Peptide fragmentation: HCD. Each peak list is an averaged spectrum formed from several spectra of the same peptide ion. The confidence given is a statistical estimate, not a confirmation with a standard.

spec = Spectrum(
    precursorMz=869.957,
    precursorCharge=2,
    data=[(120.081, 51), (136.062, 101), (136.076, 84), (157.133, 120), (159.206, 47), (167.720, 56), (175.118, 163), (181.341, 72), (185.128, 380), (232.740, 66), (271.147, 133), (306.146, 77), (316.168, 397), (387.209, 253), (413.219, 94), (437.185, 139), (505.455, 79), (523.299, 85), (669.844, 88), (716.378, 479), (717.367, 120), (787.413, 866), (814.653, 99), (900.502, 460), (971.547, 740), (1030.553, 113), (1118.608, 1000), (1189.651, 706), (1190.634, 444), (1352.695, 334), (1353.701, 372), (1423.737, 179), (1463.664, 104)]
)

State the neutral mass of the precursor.
The expression (m/z − 1.00728) × 2 evaluates to 1737.899 Da.

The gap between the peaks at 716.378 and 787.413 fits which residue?
The gap equals 71.035 and corresponds to alanine (A), which has a residue mass of 71.037.

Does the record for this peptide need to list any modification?
No modification to report.

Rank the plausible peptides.
ALMAYAFALAGNQNKR
ID confidence: firm

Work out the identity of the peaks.
imm(F): 120.081
imm(Y): 136.076
a2: 157.133
y1: 175.118
b2: 185.128
int AYA: 306.146
b3: 316.168
b4: 387.209
int MAYA: 437.185
y6: 716.378
y7: 787.413
y8: 900.502
y9: 971.547
y10: 1118.608
y11: 1189.651
y12: 1352.695
y12 M+1: 1353.701
y13: 1423.737

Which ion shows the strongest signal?
The ion observed at m/z 1118.608 is y10. It represents the last 10 residues (FALAGNQNKR), charge 1+.

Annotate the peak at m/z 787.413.
The identity of the m/z 787.413 peak is y7: the last 7 residues (AGNQNKR), charge 1+.

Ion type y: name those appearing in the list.
y1, y6, y7, y8, y9, y10, y11, y12 and y13.

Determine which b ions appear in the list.
b2, b3 and b4.